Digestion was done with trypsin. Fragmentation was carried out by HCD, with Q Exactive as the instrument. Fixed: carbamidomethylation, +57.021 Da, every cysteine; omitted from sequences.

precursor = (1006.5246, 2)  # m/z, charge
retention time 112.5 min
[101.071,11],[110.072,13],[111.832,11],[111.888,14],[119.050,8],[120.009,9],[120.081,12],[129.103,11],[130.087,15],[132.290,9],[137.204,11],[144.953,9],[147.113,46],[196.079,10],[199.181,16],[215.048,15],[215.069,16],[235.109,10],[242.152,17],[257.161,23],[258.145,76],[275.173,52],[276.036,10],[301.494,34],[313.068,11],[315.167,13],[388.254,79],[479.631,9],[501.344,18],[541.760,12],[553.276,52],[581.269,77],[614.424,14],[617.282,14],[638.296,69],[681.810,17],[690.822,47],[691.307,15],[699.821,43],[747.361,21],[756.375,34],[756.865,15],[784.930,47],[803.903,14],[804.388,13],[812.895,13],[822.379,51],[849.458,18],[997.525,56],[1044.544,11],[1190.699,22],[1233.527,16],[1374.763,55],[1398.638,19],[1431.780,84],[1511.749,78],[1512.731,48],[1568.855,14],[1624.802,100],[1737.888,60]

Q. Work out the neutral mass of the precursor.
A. First m/z − 1.00728, then × 2: 2011.035 Da.

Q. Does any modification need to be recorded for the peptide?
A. No, none to report.

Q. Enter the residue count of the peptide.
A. Number of residues: 20.

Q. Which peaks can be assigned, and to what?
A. 147.113 y1+ +K; 275.173 y2+ +Q; 388.254 y3+ +I; 501.344 y4+ +I; 614.424 y5+ +L; 1190.699 y11+; 1374.763 y13+ +PS; 1431.780 y14+ +G; 1568.855 y15+ +H; 784.930 y15++; 849.458 y16++ +E; 315.167 b4+; 581.269 b6+ +EH; 638.296 b7+ +G; 822.379 b9+ +PS; 1398.638 b15+; 699.821 b15++; 1624.802 b17+ +LI; 812.895 b17++; 1737.888 b18+ +I; 129.103 y1-H2O+; 130.087 y1-NH3+; 257.161 y2-H2O+; 258.145 y2-NH3+; 617.282 b14-H2O++; 690.822 b15-H2O++; 747.361 b16-H2O++; 803.903 b17-H2O++; 553.276 a6+; 997.525 parent-H2O++; 235.109 internal SF; 242.152 internal IQ; 101.071 imm Q; 110.072 imm H; 120.081 imm F

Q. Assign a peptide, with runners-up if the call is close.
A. ATAAEHGPSPGSTSFLIIQK (very strong)